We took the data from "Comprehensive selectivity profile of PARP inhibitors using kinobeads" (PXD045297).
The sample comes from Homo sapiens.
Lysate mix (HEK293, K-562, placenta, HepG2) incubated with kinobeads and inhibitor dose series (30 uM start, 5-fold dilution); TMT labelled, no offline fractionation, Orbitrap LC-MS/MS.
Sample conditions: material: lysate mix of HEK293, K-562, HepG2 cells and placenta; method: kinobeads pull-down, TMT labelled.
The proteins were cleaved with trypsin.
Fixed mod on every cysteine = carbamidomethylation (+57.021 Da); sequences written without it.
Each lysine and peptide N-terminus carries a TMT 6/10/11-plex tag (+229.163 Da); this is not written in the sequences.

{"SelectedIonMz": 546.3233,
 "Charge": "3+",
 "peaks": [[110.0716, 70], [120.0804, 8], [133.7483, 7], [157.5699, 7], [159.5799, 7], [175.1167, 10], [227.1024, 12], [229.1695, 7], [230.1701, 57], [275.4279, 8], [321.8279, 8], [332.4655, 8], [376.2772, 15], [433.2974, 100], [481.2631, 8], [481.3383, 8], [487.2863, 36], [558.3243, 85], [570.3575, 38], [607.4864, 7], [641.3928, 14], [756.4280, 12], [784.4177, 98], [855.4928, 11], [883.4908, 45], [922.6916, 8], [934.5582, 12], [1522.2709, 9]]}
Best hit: WAAPEVIAHGK (almost certain)
Mods: only the fixed ones
Chemical formula: C71[13C]8H123N17[15N]2O18
Monoisotopic mass: 1635.9503 Da
Bonds covered: 8 of 10
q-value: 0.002
Source protein: Ephrin type-B receptor 6 (EPHB6, O15197)
Location: 827-837
Stretches of unproven order: W1-A2, P4-E5
Assignments: imm H (110.07), internal PE (227.10), intact tag (230.17), y1 (376.28), y2 (433.30), b2 (487.29), b3 (558.32), y3 (570.36), y4 (641.39), a5 (756.43), b5 (784.42), a6 (855.49), b6 (883.49)